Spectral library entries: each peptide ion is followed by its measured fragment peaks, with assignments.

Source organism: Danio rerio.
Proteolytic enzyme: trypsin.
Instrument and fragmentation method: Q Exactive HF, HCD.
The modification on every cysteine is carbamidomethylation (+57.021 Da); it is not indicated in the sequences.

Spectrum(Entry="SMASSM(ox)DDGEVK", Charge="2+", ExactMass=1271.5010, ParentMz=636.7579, mz=np.array([143.082, 191.085, 217.155, 217.174, 217.197, 217.224, 219.080, 246.182, 290.115, 292.348, 303.977, 449.366, 547.276, 552.390, 586.477, 680.119, 809.337, 896.353, 897.368, 904.041, 920.382, 983.391, 984.380, 990.429, 1054.430]), relInt=np.array([971, 1000, 314, 734, 455, 200, 907, 245, 223, 140, 464, 145, 177, 146, 154, 157, 281, 256, 188, 172, 157, 587, 169, 298, 605]), label=["", "a2", "", "", "", "", "b2", "y2", "b3", "", "", "", "y5", "", "", "", "y7", "y8", "", "", "", "y9", "", "y10-CH4SO", "y10"])
Match confidence: 0.99

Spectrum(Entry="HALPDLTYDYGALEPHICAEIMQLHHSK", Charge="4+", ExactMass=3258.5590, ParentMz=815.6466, mz=np.array([159.092, 175.377, 209.103, 221.088, 234.400, 235.119, 239.095, 279.097, 285.010, 299.062, 303.963, 304.005, 304.178, 322.188, 355.070, 359.026, 365.699, 371.205, 374.702, 447.232, 534.265, 568.607, 595.281, 639.324, 647.346, 689.331, 730.388, 748.402, 802.383, 807.396, 842.421, 850.924, 852.413, 906.434, 915.436, 962.798, 963.165, 971.985, 1007.502, 1026.493, 1036.018, 1117.548, 1175.049, 1246.568, 1257.107, 1317.623, 1318.602, 1353.612, 1354.658, 1819.780, 3021.046]), relInt=np.array([76, 83, 232, 92, 88, 108, 141, 172, 99, 288, 180, 272, 190, 262, 1000, 121, 182, 112, 112, 123, 269, 85, 107, 106, 361, 156, 422, 443, 100, 95, 117, 758, 135, 165, 149, 166, 125, 233, 176, 530, 662, 270, 296, 105, 191, 114, 127, 138, 112, 110, 122]), label=["", "", "b2", "", "", "internal-PH", "", "internal-YD", "", "", "", "", "b3-H2O", "b3", "", "", "b7-H2O 2+", "y3", "b7 2+", "b8-H2O 2+", "b5", "", "b10 2+", "", "b6", "", "b7-H2O", "b7", "y13 2+", "", "y14-NH3 2+", "y14 2+", "", "y15-H2O 2+", "y15 2+", "", "", "y16 2+", "y17 2+", "b9", "y18 2+", "y19 2+", "y20 2+", "b11", "", "b12", "", "", "y23-H2O 2+", "", ""])
Match confidence: 0.99

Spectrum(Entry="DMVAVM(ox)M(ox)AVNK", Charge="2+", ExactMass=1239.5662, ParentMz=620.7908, mz=np.array([143.117, 147.112, 171.077, 171.112, 175.120, 213.032, 214.155, 216.452, 216.477, 218.937, 219.080, 231.896, 247.074, 254.626, 261.157, 304.007, 345.350, 346.144, 391.200, 393.679, 417.184, 497.765, 578.297, 661.331, 725.326, 760.393, 761.411, 786.353, 824.400, 831.443, 895.425, 896.442, 994.507]), relInt=np.array([109, 106, 189, 108, 112, 294, 269, 1000, 126, 82, 554, 92, 528, 91, 105, 210, 83, 234, 126, 142, 92, 94, 102, 99, 185, 133, 94, 294, 192, 262, 393, 124, 136]), label=["internal-VA-CO", "y1", "", "internal-VA", "", "", "", "", "", "", "a2", "", "b2", "", "y2", "", "", "b3", "", "", "b4", "y9 2+", "y5", "y6-CH4SO", "y6", "", "", "", "y7", "y8-CH4SO", "y8", "", "y9"])
Match confidence: 0.99